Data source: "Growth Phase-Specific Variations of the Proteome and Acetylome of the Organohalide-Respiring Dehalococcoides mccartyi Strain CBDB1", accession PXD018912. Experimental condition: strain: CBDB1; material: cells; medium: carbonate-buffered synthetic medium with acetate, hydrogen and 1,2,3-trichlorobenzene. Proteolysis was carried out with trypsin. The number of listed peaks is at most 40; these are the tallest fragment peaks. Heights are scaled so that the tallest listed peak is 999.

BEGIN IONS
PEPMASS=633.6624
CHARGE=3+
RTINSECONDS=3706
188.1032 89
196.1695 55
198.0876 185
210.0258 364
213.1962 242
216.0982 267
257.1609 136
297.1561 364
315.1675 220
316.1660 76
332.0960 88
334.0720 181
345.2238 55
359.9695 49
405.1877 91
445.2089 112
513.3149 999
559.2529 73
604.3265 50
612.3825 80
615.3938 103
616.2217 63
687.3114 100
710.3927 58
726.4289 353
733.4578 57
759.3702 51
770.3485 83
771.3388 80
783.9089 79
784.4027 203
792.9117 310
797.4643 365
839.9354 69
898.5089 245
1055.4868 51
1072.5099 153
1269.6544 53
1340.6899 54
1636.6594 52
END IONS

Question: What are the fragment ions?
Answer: a(2) = 188.1032, b(2)-H2O = 198.0876, b(2) = 216.0982, y(5) 2+ = 257.1609, b(3)-H2O = 297.1561, b(3) = 315.1675, internal-PFA = 316.1660, y(3) = 345.2238, internal-PFAE = 445.2089, y(5) = 513.3149, internal-PFAEN = 559.2529, y(6) = 612.3825, internal-PFAENQ = 687.3114, y(7) = 726.4289, b(7) = 759.3702, y(15)-H2O 2+ = 783.9089, y(15)-NH3 2+ = 784.4027, y(15) 2+ = 792.9117, y(8) = 797.4643, y(9) = 898.5089, y(12) = 1269.6544, y(13) = 1340.6899

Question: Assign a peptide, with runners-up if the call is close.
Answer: NTVPFAENQTANVPAGIR
Probability: 99%

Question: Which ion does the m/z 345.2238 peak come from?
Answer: m/z 345.2238: y(3), the last 3 residues (GIR), charge 1+.

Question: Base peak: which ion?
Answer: It is y(5) at m/z 513.3149: the last 5 residues (PAGIR), charge 1+.

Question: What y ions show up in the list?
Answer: y3, y5, y6, y7, y8, y9, y12, y13 and y15.

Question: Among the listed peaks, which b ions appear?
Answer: b2, b3 and b7.